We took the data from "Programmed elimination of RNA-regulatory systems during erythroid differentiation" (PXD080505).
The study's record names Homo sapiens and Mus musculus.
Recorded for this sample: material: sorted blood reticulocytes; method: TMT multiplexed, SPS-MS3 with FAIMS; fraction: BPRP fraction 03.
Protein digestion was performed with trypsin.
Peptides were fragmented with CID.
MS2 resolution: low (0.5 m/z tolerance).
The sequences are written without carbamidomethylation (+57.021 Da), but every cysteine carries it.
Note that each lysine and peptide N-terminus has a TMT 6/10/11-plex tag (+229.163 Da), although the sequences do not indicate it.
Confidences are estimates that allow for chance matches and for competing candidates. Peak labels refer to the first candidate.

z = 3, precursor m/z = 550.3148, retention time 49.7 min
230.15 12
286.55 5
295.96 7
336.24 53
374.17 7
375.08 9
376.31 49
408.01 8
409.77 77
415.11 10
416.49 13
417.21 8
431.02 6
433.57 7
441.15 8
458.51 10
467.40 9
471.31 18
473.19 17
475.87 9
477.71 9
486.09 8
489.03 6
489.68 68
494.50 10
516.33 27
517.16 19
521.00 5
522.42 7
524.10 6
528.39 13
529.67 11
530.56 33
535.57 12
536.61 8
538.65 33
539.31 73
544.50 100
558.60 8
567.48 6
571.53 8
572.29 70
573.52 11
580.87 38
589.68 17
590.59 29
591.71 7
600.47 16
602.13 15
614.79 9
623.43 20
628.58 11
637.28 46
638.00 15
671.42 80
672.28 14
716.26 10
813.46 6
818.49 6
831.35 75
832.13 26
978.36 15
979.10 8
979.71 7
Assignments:
y1 +K: 376.31
y3 +TL: 590.59
y3²⁺: 295.96
y6 +VAA: 831.35
y6²⁺: 416.49
y8²⁺ +PM[Oxidation]: 538.65
b5: 671.42
b6 +M[Oxidation]: 818.49
b6²⁺: 409.77
b9²⁺ +VAA: 530.56
b10²⁺ +T: 580.87
b11²⁺ +L: 637.28
y2-H2O: 471.31
b11-H2O²⁺: 628.58
y7²⁺ or y2: 489.68
precursor-H2O³⁺: 544.50
y3 M+1: 591.71
b5 M+1: 672.28
Interpretation: GETGPM[Oxidation]VAATLK, strong, 95%
Elemental formula: C66[13C]8H127N15[15N]2O22S
Mass error: -2.8 ppm
Share of listed intensity explained: 52%
Neutral mass: 1647.923 Da
Order not shown by the fragments: G1-G4, V7-A9